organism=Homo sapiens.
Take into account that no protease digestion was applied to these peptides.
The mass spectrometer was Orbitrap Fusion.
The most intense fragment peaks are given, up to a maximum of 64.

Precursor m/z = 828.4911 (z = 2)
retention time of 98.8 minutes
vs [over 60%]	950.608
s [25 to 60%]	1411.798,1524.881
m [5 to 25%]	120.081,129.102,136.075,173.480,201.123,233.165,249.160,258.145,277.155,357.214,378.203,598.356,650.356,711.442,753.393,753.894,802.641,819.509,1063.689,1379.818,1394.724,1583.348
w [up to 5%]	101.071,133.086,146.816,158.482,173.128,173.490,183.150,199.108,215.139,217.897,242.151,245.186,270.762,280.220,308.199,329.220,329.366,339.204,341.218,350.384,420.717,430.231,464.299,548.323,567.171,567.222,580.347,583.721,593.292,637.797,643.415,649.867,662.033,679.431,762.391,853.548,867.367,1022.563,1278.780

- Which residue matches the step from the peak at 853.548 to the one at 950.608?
  Gap 97.060: proline (P), residue mass 97.053.

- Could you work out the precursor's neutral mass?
  From (m/z − 1.00728) × 2 we get 1654.968 Da.

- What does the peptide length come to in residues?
  Residue count: 14.

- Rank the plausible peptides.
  {"YLTSQLPPLREIIL": "near certain, 99%"}

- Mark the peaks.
  y8 at 950.608 | b13 at 1524.881 | b12 at 1411.798 | y12 at 1379.818 | y9 at 1063.689 | a2 at 249.160 | imm Y at 136.075 | b2 at 277.155 | b3 at 378.203 | y7 at 853.548 | y11 at 1278.780 | b5 at 593.292 | int(QL) at 242.151 | int(LTSQ) at 430.231 | y2 at 245.186 | int(PPLR) at 464.299 | y5 at 643.415 | int(QLP) at 339.204 | int(LPP) at 308.199 | int(LT) at 215.139 | imm Q at 101.071

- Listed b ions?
  b2, b3, b5, b12 and b13.